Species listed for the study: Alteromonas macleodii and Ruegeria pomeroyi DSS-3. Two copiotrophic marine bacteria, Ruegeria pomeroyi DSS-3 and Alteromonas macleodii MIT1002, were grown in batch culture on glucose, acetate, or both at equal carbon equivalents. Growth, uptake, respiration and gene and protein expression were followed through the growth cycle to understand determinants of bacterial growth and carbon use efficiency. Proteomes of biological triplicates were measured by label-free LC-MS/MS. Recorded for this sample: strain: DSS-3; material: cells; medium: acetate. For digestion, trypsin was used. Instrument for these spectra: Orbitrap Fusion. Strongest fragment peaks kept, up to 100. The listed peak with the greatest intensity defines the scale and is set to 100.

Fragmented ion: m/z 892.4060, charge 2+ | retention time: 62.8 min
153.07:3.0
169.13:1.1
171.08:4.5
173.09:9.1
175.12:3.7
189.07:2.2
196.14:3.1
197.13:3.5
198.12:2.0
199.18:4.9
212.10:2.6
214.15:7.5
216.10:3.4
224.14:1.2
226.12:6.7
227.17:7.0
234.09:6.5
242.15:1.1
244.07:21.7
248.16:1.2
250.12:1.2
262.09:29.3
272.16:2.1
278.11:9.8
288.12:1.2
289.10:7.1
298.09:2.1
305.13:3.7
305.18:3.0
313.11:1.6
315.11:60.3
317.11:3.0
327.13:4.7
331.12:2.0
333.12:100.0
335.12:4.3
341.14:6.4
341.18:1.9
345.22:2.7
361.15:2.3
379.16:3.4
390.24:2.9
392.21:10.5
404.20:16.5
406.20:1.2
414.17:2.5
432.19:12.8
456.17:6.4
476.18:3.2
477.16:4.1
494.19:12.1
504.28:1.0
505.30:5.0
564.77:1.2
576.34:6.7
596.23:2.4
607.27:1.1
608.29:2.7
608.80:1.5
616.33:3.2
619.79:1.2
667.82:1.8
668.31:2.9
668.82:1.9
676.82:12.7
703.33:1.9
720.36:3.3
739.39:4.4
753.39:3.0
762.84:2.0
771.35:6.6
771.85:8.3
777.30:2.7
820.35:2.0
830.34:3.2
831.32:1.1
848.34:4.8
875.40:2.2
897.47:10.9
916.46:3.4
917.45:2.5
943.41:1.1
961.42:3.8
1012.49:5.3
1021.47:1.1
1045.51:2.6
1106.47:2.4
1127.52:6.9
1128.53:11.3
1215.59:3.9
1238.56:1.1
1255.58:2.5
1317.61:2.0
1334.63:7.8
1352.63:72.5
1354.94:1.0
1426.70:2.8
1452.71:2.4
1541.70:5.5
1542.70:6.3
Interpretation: C[+57.0215]TAVPQDDGTYAISGTK [very likely, 90%]
PTMs: carbamidomethylation on C1
Error: -6.7 ppm
Intensity explained: 66%
Cleavages seen: 13 of 16
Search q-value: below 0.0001
Protein: 3-methylmercaptopropionyl-CoA dehydrogenase (dmdC, Q5LLW7)
Residues: 177-193
Organism: Ruegeria pomeroyi
Precursor neutral mass: 1782.797 Da
What each peak is:
169.13 → int VP-CO
173.09 → int TA
197.13 → int VP
198.12 → int PQ-CO
226.12 → int PQ
234.09 → a2
244.07 → b2-H2O
248.16 → y2
262.09 → b2
272.16 → int TAV
305.13 → a3
305.18 → y3
315.11 → b3-H2O
333.12 → b3
341.14 → int PQD
392.21 → y4
404.20 → a4
432.19 → b4
456.17 → int PQDD
505.30 → y5
576.34 → y6
619.79 → y12-NH3²⁺
667.82 → y13-H2O²⁺
668.31 → y13-NH3²⁺
676.82 → y13²⁺
739.39 → y7
897.47 → y9
1012.49 → y10
1127.52 → y11
1255.58 → y12
1334.63 → y13-H2O
1352.63 → y13